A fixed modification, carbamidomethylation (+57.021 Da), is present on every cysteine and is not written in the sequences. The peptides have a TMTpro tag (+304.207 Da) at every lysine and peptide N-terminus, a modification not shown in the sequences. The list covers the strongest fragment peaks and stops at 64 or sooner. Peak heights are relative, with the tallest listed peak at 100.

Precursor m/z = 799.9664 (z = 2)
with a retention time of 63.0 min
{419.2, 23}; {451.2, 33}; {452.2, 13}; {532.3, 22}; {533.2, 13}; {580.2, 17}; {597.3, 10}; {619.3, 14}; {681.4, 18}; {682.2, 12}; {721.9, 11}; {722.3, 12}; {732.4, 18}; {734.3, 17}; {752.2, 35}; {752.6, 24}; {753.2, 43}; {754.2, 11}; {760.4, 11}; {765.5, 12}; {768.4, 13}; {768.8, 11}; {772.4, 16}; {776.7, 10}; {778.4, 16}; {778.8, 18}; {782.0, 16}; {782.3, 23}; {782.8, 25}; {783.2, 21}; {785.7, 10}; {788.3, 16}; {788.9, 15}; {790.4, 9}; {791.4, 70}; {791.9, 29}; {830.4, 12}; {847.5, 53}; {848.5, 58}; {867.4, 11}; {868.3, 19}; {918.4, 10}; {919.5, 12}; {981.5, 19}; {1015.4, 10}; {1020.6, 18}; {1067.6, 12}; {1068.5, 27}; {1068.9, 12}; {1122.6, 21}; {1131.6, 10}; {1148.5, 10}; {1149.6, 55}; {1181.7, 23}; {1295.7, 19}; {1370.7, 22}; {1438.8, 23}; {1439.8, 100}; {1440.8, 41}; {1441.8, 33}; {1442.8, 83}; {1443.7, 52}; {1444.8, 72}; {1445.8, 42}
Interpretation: NLSLDATEK
Reliability: 0.99
Runners-up: none close
Chemical formula: C57[13C]14H121N13[15N]4O23
Bond coverage: 8 of 8
Organism: Streptomyces formicae
Observed mass: 1597.918 Da
Residues the ladder does not order: none
Fragment ions:
y1	451.2
y2	580.2
y3	681.4
y5	867.4
y7	1067.6
b1	419.2
b2	532.3
b3	619.3
b4	732.4
b5	847.5
b6	918.4
b8	1148.5
b5-NH3	830.4
b8-NH3	1131.6
y1+i	452.2

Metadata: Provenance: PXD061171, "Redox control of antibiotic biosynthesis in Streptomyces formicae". Organism: Streptomyces formicae. Sample conditions: material: whole-cell biomass; medium: SFM agar; time: 5 days growth. Protease used: trypsin. Fragment spectra were generated by CID and measured on Orbitrap Eclipse. Fragment m/z values are accurate only to about 0.5.